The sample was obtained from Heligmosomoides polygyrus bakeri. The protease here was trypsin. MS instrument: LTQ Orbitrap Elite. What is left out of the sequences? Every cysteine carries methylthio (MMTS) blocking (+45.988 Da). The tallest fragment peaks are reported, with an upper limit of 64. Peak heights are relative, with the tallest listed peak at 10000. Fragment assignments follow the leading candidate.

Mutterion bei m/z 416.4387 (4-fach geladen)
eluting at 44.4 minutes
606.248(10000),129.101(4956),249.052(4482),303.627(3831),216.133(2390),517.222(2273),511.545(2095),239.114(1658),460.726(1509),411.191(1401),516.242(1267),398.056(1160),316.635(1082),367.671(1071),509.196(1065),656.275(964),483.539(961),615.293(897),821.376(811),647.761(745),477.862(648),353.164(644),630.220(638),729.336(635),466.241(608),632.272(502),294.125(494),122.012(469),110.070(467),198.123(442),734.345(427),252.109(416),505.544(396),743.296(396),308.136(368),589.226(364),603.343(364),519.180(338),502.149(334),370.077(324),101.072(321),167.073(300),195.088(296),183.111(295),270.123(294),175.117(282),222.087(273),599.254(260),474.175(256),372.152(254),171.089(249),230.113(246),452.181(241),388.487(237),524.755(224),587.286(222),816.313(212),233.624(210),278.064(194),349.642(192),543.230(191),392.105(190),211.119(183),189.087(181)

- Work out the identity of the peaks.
  y1 at 175.117, y4 at 509.196, y5 at 606.248, y5^2+ at 303.627, y6 at 734.345, y6^2+ at 367.671, y7 at 821.376, y7^2+ at 411.191, y8^2+ at 460.726, y9^2+ at 524.755, y10^2+ at 599.254, y11^2+ at 656.275, y12^3+ at 483.539, y13^3+ at 517.222, b4 at 466.241, b4^2+ at 233.624, b6 at 743.296, b6^2+ at 372.152, y5-NH3 at 589.226, y9-NH3^2+ at 516.242, y11-NH3^2+ at 647.761, internal SK-H2O at 198.123, internal TH-CO at 211.119, internal SK at 216.133, internal TH at 239.114, internal HN at 252.109, internal CQ at 278.064, internal NCQ at 392.105, imm(Q) at 101.072, imm(H) at 110.070

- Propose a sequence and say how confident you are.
  LTHNCQVSKPGCQR
Confidence: 99%

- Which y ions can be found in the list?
  y1, y4, y5, y6, y7, y8, y9, y10, y11, y12 and y13.

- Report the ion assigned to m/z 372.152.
  The ion b6^2+ gives the peak at m/z 372.152; it corresponds to the first 6 residues (LTHNCQ), charge 2+.